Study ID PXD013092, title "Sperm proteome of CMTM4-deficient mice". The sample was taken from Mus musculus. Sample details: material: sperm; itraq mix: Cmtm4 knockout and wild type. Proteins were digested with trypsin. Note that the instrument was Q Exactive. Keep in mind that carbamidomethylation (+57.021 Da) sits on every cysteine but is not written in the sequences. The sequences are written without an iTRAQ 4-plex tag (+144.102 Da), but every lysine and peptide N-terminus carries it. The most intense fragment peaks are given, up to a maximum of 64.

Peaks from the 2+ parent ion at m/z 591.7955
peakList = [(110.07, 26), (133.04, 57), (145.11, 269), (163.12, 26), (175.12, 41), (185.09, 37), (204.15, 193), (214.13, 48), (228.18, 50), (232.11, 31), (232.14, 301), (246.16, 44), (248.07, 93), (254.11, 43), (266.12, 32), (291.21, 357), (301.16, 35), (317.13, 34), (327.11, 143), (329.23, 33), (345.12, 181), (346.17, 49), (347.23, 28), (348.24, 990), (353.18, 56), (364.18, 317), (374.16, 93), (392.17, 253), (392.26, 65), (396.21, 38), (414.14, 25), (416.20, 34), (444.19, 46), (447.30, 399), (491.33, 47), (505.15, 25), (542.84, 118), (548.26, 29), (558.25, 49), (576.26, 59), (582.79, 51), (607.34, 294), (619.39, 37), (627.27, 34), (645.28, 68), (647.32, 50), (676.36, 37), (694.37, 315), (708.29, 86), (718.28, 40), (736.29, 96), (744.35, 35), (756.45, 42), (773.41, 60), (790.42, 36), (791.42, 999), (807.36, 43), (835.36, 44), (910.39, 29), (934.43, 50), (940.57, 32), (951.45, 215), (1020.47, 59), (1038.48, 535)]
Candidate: SCPSCVGK [confident, 99%]
Theoretical neutral mass: 1181.5776 Da
Precursor error: -1.0 ppm
Intensity explained: 78%
Cleavages seen: 7 of 7
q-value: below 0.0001
Protein match: Ly6/PLAUR domain-containing protein 4 (Lypd4, Q8BVP6)
Measured neutral mass: 1181.576 Da
Assignments: 291.21: y1, 348.24: y2, 447.30: y3, 607.34: y4, 694.37: y5, 791.42: y6, 396.21: y6²⁺, 951.45: y7, 232.14: b1, 392.17: b2, 576.26: b4, 736.29: b5, 835.36: b6, 676.36: y5-H2O, 773.41: y6-H2O, 934.43: y7-NH3, 374.16: b2-H2O, 558.25: b4-H2O, 718.28: b5-H2O, 204.15: a1, 364.18: a2, 548.26: a4, 708.29: a5, 807.36: a6, 582.79: p-H2O²⁺, 185.09: int(PS), 248.07: int(SC), 317.13: int(CVG), 327.11: int(CPS-H2O), 345.12: int(CPS), 444.19: int(PSCV), 505.15: int(CPSC), 133.04: imm(C(cam)), 145.11: whole tag